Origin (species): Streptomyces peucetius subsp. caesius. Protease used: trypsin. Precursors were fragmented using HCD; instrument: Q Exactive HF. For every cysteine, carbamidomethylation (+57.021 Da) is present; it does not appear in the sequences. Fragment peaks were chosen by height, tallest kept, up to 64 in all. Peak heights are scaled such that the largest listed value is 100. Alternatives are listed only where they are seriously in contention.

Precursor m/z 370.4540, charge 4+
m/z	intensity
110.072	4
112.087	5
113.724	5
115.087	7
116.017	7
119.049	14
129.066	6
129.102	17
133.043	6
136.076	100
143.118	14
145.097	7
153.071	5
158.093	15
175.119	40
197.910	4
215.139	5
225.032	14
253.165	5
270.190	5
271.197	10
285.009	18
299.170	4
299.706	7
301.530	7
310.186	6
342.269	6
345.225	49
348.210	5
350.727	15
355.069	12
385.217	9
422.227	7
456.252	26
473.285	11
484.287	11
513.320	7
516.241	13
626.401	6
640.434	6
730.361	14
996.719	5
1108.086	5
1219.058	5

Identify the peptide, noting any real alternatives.
RKVEIGCYQGLR, probability 99%

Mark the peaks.
  136.076 imm(Y)
  345.225 y3
  175.119 y1
  456.252 y4-NH3
  158.093 y1-NH3
  473.285 y4
  422.227 b7^2+
  513.320 b4
  133.043 imm(C(cam))
  626.401 b5
  112.087 imm(R-NH3)
  299.170 internal QGL

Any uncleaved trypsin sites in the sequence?
After R1 and K2; 2 in total.

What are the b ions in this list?
b4, b5 and b7.